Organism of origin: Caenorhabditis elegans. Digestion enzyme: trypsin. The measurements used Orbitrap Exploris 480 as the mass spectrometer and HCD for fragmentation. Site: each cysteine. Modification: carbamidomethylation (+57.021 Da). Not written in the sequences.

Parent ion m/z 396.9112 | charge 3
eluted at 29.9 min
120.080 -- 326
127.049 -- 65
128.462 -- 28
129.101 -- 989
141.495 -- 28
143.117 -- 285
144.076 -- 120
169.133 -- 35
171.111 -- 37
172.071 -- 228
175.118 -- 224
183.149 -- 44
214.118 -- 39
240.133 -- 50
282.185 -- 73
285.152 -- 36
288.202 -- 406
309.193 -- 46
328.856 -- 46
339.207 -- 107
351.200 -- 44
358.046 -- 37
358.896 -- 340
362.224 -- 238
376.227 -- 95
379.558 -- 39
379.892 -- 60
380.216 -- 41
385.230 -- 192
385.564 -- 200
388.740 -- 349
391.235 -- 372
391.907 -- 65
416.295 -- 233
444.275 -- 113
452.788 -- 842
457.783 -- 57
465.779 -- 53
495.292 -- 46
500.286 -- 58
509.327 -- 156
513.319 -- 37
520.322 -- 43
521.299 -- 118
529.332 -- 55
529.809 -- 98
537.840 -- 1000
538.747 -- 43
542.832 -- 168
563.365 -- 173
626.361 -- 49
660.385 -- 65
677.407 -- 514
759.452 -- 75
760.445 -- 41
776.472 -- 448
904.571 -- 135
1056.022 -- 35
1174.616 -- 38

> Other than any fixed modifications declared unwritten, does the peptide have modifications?
Negative.

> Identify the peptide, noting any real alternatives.
NGIKVNFKIR, very strong, 99%

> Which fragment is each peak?
120.080 imm(F), 143.117 internal-GI-CO, 144.076 a2, 171.111 internal-GI, 172.071 b2, 175.118 y1, 214.118 internal-VN, 282.185 y4++, 285.152 b3, 288.202 y2, 339.207 y5++, 358.896 y9+++, 388.740 y6++, 391.235 precursor-NH3+++, 416.295 y3, 444.275 y7-NH3++, 452.788 y7++, 495.292 b5-NH3, 509.327 y8++, 529.332 y9-NH3++, 537.840 y9++, 563.365 y4, 626.361 b6, 660.385 y5-NH3, 677.407 y5, 759.452 y6-NH3, 776.472 y6, 904.571 y7